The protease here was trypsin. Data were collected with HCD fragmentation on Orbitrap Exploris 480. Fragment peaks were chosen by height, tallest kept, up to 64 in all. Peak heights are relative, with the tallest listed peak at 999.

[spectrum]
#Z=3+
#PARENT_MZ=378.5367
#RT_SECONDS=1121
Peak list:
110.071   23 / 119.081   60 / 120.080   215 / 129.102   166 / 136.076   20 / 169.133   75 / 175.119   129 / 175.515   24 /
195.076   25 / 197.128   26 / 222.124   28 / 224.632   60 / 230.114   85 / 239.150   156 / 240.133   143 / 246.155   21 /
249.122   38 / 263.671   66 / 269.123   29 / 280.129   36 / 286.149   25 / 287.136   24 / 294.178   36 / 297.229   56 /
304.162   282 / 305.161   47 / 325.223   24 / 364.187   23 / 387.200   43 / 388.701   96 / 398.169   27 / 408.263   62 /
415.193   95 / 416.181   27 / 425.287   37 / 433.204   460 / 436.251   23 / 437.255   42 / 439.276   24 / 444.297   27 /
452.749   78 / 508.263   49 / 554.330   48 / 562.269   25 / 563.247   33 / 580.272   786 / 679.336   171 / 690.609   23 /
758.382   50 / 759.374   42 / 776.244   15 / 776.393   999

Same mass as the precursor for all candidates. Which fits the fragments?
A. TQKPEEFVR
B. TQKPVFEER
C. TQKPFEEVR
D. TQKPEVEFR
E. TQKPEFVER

B. b and y ions matched in the spectrum: 6 for A, 10 for B, 6 for C, 6 for D and 7 for E.

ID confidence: 0.99
Peak assignments: 776.393 (y6), 580.272 (y4), 433.204 (y3), 304.162 (y2), 120.080 (F immonium), 679.336 (y5), 175.119 (y1), 388.701 (y6(2+)), 415.193 (y3-18), 230.114 (b2), 452.749 (y7(2+)), 169.133 (internal PV-28), 758.382 (y6-18), 508.263 (y8-17(2+)), 554.330 (b5), 759.374 (y6-17), 437.255 (b4-18), 563.247 (y4-17), 416.181 (y3-17), 197.128 (internal PV), 286.149 (y2-18), 562.269 (y4-18), 287.136 (y2-17), 325.223 (internal KPV)